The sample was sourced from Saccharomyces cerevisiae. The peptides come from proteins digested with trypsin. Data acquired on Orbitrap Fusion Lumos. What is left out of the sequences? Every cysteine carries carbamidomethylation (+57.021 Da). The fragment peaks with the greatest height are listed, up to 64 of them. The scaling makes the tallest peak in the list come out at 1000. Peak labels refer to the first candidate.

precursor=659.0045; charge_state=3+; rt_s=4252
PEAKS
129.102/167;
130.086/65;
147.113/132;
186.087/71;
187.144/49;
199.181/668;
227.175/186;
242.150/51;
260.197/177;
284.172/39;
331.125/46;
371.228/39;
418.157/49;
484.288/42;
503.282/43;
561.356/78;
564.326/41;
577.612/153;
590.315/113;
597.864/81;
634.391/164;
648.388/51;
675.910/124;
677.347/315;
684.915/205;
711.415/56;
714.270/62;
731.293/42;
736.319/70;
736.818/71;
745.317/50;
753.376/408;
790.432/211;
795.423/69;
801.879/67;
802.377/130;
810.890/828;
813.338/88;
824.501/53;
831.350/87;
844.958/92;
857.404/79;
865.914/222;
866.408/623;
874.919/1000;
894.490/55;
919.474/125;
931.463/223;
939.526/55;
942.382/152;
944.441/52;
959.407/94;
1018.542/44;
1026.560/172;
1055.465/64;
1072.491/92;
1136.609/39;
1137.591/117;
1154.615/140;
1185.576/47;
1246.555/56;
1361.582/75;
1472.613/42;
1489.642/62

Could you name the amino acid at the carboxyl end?
Lysine, K.

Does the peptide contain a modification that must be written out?
Yes, it bears deamidation on N4.

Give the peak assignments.
147.11 is y1 +K; 260.20 is y2 +L; 503.28 is y4 +NE; 590.32 is y5 +S; 677.35 is y6 +S; 790.43 is y7 +L; 919.47 is y8 +E; 1018.54 is y9 +V; 753.38 is y13 2+; 810.89 is y14 2+ +N[Deamidated]; 874.92 is y15 2+ +Q; 931.46 is y16 2+ +L; 227.18 is b2 +LL; 1185.58 is b10; 129.10 is y1-H2O; 130.09 is y1-NH3; 371.23 is y3-H2O; 801.88 is y14-H2O 2+; 802.38 is y14-NH3 2+; 865.91 is y15-H2O 2+; 866.41 is y15-NH3 2+; 199.18 is a2; 242.15 is int. LQ; 331.13 is int. QN[Deamidated]S; 418.16 is int. SSNE

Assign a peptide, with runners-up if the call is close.
LLQN[Deamidated]SERDVELSSNELK
Conf.: 0.98

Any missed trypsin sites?
Yes, 1; the enzyme did not cut after R7.

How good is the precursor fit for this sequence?
m/z (calc) = 659.0041; error = +0.6 ppm.

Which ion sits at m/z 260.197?
The peak at m/z 260.197 is assigned to y2, which represents the last 2 residues (LK), charge 1+.

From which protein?
Structural maintenance of chromosomes protein (SMC4, A7A0Z0), residues 1015 to 1031.